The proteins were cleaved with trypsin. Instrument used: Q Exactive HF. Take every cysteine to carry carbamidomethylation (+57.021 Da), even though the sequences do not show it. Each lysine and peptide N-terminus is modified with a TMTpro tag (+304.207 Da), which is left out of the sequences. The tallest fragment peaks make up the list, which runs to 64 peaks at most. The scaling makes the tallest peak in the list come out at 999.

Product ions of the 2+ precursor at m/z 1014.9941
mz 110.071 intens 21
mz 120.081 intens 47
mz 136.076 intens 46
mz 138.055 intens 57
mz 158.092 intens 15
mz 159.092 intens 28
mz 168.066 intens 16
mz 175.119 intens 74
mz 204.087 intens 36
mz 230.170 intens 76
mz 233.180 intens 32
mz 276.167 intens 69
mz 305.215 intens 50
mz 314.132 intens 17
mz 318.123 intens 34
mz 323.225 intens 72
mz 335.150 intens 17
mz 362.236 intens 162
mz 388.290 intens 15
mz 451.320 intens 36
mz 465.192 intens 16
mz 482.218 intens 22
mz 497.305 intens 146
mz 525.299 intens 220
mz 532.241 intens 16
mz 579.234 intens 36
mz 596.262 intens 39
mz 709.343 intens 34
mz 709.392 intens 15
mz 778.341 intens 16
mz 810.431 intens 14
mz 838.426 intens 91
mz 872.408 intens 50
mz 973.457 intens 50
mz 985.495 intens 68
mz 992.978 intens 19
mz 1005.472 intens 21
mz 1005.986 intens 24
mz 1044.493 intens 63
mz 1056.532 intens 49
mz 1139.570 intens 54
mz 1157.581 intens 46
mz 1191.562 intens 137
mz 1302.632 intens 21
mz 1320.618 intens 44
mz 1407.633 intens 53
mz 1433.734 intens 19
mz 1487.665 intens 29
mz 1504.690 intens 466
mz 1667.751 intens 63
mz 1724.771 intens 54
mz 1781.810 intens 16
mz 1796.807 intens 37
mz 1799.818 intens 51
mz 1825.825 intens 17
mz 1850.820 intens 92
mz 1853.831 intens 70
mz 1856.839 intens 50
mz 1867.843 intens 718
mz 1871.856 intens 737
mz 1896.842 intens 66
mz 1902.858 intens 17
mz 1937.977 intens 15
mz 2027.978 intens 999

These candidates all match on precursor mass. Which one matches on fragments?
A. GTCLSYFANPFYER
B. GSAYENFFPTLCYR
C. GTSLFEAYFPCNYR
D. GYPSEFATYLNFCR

D fits best. Ion matches (b and y): 3 for A, 3 for B, 3 for C and 19 for D.

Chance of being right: 99%
Explained peaks: 120.081: imm(F); 136.076: imm(Y); 158.092: y1-NH3; 175.119: y1; 305.215: tag ion; 314.132: internal PSE; 318.123: y2-NH3; 335.150: y2; 362.236: b1; 465.192: y3-NH3; 482.218: y3; 497.305: a2; 525.299: b2; 532.241: internal PSEFA; 579.234: y4-NH3; 596.262: y4; 709.343: y5; 810.431: a5; 838.426: b5; 872.408: y6; 973.457: y7; 985.495: b6; 1005.986: p-H2O²⁺; 1044.493: y8; 1056.532: b7; 1139.570: b8-H2O; 1157.581: b8; 1191.562: y9; 1302.632: b9-H2O; 1407.633: y11; 1433.734: b10; 1487.665: y12-NH3; 1504.690: y12; 1667.751: y13